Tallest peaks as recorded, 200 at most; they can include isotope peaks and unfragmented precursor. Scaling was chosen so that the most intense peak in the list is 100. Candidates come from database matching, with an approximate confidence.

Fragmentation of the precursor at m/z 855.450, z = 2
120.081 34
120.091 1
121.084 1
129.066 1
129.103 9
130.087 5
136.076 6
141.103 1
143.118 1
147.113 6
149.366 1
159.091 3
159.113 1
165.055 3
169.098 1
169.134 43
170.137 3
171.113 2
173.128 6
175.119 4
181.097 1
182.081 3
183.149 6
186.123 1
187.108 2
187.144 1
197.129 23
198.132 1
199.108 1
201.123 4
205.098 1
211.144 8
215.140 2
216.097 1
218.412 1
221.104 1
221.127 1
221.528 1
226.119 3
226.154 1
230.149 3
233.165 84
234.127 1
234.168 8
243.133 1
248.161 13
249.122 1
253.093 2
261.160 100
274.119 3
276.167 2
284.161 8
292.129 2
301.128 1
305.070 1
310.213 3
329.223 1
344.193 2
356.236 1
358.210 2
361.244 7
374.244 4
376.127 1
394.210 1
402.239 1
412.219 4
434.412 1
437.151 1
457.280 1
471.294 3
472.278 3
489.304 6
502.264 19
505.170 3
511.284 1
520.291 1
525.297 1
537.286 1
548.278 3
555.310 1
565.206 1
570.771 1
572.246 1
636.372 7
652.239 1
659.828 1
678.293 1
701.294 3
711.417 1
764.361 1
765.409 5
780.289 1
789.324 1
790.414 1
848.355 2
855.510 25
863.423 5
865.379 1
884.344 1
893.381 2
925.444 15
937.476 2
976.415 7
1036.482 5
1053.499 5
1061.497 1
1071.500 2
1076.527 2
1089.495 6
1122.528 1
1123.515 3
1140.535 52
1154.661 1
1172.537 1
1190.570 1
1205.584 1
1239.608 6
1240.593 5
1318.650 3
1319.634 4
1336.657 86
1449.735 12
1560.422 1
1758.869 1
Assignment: FLLPVSQC(+57.02)EFQLTK
Probability correct: 99%
PTMs: carbamidomethylation on C8
Molecular formula: C79H124N18O22S
Calculated monoisotopic mass: 1708.8858 Da
Intensity explained: 79%
Bonds covered: 12 of 13
Observed mass: 1708.885 Da
Residues the ladder does not order: F1-L2
Explained peaks: immonium F 120.081, immonium F isotope 121.084, y1-H2O 129.103, y1-NH3 130.087, y1 147.113, VS-CO internal 159.113, VS-H2O internal 169.098, PV-CO internal 169.134, PV-CO internal isotope 170.137, LP-CO internal 183.149, VS internal 187.108, LT-CO internal 187.144, PV internal 197.129, PV internal isotope 198.132, LP internal 211.144, LT internal 215.140, SQ internal 216.097, y2-H2O 230.149, a2 233.165, a2 isotope 234.168, y2 248.161, b2 261.160, PVS internal 284.161, LPV internal 310.213, b3-H2O 356.236, y3 361.244, b3 374.244, SQC(+57.02) internal 376.127, PVSQ internal 412.219, C(+57.02)EF internal 437.151, b4 471.294, y4-NH3 472.278, y4 489.304, SQC(+57.02)E internal 505.170, QC(+57.02)EF internal 565.206, y9++ 570.771, PVSQC(+57.02) internal 572.246, y5 636.372, y11-H2O++ 659.828, PVSQC(+57.02)E internal 701.294, y6 765.409, y7 925.444, y8-NH3 1036.482, y8 1053.499, y9-H2O 1122.528, y9-NH3 1123.515, y9 1140.535, y10 1239.608, y11-H2O 1318.650, y11-NH3 1319.634, y11 1336.657, y12 1449.735

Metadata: The origin of the sample is Verticillium dahliae JR2. Conditions of this sample: strain: JR2; material: mycelium; medium: potato dextrose medium; time: 5 days growth; extract: GFP-Trap pull-down eluate. The digesting enzyme was trypsin. Instrument for these spectra: Q Exactive HF. Peaks come from MaxQuant's processed lists, in which most multiply charged fragments are given as 1+.